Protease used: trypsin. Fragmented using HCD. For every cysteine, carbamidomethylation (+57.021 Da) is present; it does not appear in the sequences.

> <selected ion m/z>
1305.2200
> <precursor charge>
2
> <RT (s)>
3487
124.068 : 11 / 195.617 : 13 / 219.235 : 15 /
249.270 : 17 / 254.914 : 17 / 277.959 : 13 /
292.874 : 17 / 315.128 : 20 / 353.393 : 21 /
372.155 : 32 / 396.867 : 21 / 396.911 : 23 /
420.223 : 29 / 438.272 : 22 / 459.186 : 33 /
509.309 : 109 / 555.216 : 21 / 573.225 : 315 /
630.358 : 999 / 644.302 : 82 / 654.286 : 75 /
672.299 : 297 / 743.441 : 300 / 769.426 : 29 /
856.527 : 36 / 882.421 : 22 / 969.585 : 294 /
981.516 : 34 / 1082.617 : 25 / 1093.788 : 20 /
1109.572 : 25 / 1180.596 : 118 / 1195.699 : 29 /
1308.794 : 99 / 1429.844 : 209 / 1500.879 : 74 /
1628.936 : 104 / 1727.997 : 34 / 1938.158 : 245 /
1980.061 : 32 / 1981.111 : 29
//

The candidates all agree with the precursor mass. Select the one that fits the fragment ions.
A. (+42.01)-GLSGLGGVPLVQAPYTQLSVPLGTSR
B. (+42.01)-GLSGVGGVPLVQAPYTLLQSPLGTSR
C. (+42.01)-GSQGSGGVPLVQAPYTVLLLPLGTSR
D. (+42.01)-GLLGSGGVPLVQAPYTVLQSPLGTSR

(+42.01)-GSQGSGGVPLVQAPYTVLLLPLGTSR, option C. Matched b and y ions per candidate: 3 for A, 3 for B, 20 for C and 3 for D.

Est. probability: 99%
Labelled peaks: 630.36 [y6], 573.23 [b7], 743.44 [y7], 672.30 [b8], 969.59 [y18++], 1938.16 [y18], 1429.84 [y13], 1180.60 [b13], 509.31 [internal PLVQA], 1628.94 [y15], 644.30 [a8], 654.29 [b8-H2O], 1500.88 [y14], 856.53 [y8], 981.52 [b11], 1728.00 [y16], 459.19 [b5], 1980.06 [b20], 372.16 [b4], 420.22 [y4], 1109.57 [b12], 882.42 [b10], 438.27 [internal PLVQ], 555.22 [b7-H2O], 315.13 [b3]